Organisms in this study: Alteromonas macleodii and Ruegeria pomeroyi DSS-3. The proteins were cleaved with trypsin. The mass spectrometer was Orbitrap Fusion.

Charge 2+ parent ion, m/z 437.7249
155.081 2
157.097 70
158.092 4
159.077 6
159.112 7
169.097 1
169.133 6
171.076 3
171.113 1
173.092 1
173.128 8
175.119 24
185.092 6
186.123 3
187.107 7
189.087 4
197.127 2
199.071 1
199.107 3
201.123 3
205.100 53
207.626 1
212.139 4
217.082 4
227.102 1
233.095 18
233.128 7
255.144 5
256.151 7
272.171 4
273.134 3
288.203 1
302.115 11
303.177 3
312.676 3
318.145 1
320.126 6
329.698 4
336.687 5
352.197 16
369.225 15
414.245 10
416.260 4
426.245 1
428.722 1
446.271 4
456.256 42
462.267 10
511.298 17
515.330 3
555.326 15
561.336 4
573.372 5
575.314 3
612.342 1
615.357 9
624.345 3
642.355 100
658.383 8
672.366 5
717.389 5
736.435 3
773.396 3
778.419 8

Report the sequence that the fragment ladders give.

At charge 2+, a precursor m/z of 437.7249 gives a neutral mass of 873.435 Da.

Start at 19.018 (water plus a proton) and follow the y series from the C-terminus:
y1 175.119: +156.101 = R
y2 272.171: +97.052 = P
y3 369.225: +97.054 = P
y4 456.256: +87.031 = S
y5 555.326: +99.070 = V
y6 642.355: +87.029 = S
y7 773.396: +131.041 = M
The last y ion falls 101.05 short of MH+, which corresponds to T

b ions read from the N-terminal end; the starting point is a proton (1.007):
b2 233.095: +232.088 = a gap, perhaps M + T
b3 320.126: +87.031 = S

The peptide that matches is TMSVSPPR, with a calculated mass of 873.438 Da.

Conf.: firm, 99%
Ions assigned:
- 157.097: int(SP-CO)
- 158.092: y(1)-NH3
- 159.112: int(SV-CO)
- 169.097: int(SV-H2O)
- 175.119: y(1)
- 185.092: int(SP)
- 187.107: int(SV)
- 205.100: a(2)
- 233.095: b(2)
- 255.144: y(2)-NH3
- 272.171: y(2)
- 302.115: b(3)-H2O
- 312.676: y(6)-H2O++
- 318.145: int(MSV)
- 320.126: b(3)
- 352.197: y(3)-NH3
- 369.225: y(3)
- 428.722: parent-H2O++
- 456.256: y(4)
- 555.326: y(5)
- 624.345: y(6)-H2O
- 642.355: y(6)
- 773.396: y(7)